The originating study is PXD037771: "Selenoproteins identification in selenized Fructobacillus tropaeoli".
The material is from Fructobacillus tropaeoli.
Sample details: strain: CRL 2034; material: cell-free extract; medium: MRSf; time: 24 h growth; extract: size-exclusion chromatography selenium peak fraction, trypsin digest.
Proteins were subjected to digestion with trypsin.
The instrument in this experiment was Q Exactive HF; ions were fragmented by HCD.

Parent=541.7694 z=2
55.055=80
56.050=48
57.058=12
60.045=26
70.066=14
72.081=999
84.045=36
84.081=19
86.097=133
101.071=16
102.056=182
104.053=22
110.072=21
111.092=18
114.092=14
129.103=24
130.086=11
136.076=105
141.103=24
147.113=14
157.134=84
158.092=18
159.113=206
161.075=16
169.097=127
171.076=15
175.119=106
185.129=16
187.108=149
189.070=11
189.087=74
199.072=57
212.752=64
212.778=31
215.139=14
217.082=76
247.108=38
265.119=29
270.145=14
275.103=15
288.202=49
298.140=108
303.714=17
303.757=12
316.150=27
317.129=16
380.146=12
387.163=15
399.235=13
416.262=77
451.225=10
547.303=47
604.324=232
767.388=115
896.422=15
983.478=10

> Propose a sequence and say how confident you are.
VSEYGMQLR
Posterior probability: 0.99
Next best: none close

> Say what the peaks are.
60.045 is S immonium, 72.081 is V immonium, 84.045 is E-H2O immonium, 86.097 is L/I immonium, 101.071 is Q immonium, 102.056 is E immonium, 104.053 is M immonium, 136.076 is Y immonium, 158.092 is y1-NH3, 159.113 is a2, 161.075 is int. GM-CO, 169.097 is b2-H2O, 175.119 is y1, 187.108 is b2, 189.070 is int. GM, 189.087 is int. SE-CO, 199.072 is int. SE-H2O, 217.082 is int. SE, 288.202 is y2, 298.140 is b3-H2O, 316.150 is b3, 317.129 is int. GMQ, 380.146 is int. SEY, 399.235 is y3-NH3, 416.262 is y3, 547.303 is y4, 604.324 is y5, 767.388 is y6, 896.422 is y7

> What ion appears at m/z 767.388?
mz=767.388; ion=y6; description=the last 6 residues (YGMQLR), charge 1+

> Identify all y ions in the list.
y1, y2, y3, y4, y5, y6 and y7.